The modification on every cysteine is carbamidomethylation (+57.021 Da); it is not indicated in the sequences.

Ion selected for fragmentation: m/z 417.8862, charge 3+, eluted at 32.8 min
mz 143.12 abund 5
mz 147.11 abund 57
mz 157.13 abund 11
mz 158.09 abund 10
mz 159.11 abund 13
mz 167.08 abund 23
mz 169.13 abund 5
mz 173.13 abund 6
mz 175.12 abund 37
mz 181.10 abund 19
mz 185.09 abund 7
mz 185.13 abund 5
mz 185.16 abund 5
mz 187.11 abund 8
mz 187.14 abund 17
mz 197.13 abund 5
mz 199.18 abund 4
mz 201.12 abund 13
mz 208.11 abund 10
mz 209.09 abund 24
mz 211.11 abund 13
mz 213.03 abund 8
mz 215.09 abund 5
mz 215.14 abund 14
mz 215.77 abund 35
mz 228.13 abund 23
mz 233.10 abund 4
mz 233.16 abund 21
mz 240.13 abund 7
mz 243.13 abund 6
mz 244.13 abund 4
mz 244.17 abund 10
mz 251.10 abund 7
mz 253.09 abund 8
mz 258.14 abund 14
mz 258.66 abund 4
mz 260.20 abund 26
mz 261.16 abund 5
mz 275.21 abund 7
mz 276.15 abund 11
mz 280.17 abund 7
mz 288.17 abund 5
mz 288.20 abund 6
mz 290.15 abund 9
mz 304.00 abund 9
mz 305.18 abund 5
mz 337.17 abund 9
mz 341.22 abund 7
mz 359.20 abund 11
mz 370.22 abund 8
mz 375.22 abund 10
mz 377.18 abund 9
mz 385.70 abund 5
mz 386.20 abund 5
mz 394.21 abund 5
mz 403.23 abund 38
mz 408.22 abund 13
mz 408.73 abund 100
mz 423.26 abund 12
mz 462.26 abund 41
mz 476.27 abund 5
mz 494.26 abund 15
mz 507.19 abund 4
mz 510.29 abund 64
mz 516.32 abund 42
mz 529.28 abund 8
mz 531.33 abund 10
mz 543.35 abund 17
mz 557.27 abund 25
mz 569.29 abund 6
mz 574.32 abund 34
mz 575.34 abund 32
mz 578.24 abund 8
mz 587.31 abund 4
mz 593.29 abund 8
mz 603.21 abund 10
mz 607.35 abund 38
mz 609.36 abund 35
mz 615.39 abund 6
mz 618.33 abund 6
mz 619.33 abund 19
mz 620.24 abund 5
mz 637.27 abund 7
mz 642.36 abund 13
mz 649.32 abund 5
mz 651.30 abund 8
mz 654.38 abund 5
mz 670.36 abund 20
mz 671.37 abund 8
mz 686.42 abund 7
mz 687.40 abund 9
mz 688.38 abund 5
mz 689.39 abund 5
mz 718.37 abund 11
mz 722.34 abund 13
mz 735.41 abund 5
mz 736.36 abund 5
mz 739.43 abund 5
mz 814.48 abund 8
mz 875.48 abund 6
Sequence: NADHQAVLLDR
Confidence: fairly confident
Mods: none
Theoretical neutral mass: 1250.6367 Da
Precursor error: +0.0 ppm
Matched intensity: 13%
Source protein: Nesprin-3 (SYNE3, A0AAA9SDZ4)
Position in protein: 272-282
Matched peaks: 516.32 is y4 | 403.23 is y3 | 175.12 is y1 | 158.09 is a2 | 290.15 is y2 | 814.48 is y7 | 686.42 is y6 | 637.27 is b6 | 615.39 is y5 | 386.20 is y3-NH3 | 620.24 is b6-NH3 | 476.27 is y8^2+ | 258.66 is y4^2+
Probably co-isolated: VQISM(ox)IK [z=2] - 147.11 is y1 | 228.13 is b2 | 260.20 is y2 | 341.22 is b3 | 494.26 is y4 | 607.35 is y5 | 735.41 is y6

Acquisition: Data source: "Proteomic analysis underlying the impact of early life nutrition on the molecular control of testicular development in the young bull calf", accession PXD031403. Sample species: Bos taurus. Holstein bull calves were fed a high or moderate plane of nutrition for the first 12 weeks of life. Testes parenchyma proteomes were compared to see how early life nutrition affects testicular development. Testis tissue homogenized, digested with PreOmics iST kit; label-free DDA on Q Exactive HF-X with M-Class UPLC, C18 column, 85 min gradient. Experimental condition: material: testes parenchyma. Proteolysis was carried out with trypsin. For these spectra the fragmentation method was HCD.